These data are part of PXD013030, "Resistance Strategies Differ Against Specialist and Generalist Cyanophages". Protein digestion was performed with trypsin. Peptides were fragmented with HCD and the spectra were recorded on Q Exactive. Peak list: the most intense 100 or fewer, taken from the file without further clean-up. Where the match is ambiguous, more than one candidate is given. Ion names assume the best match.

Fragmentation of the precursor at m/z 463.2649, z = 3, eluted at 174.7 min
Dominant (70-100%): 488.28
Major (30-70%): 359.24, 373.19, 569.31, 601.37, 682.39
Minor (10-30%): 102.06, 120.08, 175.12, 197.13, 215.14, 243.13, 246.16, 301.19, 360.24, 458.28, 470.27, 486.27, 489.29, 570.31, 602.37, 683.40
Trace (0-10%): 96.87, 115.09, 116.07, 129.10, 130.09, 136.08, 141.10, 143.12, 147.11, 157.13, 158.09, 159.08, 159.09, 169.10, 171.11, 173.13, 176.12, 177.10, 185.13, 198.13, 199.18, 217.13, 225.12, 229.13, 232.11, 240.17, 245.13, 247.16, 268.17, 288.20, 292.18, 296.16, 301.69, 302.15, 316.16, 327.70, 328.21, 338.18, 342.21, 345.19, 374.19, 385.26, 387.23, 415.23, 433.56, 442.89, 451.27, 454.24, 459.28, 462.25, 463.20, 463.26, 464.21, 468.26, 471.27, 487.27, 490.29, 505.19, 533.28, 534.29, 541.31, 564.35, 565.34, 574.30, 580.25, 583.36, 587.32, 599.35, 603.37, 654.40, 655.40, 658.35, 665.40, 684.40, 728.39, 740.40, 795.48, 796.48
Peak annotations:
102.06,E immonium
120.08,F immonium
141.10,int AP-CO
143.12,a1
157.13,int IA-CO
158.09,y1-NH3
169.10,int AP
171.11,b1
175.12,y1
176.12,y1 isotope
185.13,int IA
215.14,int LE-CO
217.13,int PF-CO
225.12,int LE-H2O
229.13,y2-NH3
243.13,int LE
245.13,int PF
246.16,y2
247.16,y2 isotope
292.18,y5-H2O++
301.19,y5++
301.69,y5++ isotope
302.15,b2
316.16,int APF
342.21,y3-NH3
345.19,a3
359.24,y3
360.24,y3 isotope
373.19,b3
374.19,b3 isotope
415.23,int PFGI
463.26,precursor+++
470.27,y4-H2O
471.27,y4-H2O isotope
488.28,y4
489.29,y4 isotope
490.29,y4 2nd isotope
583.36,y5-H2O
601.37,y5
602.37,y5 isotope
603.37,y5 2nd isotope
Suggested sequence: (+57.02)-LMAPFGILEIAR (90%)
Mods: carbamidomethylation on the N-terminus
Calculated mass: 1386.7693 Da
Precursor error: +2.5 ppm
Share of listed intensity explained: 59%
Bonds covered: 8 of 11
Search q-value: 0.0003
Observed mass: 1386.773 Da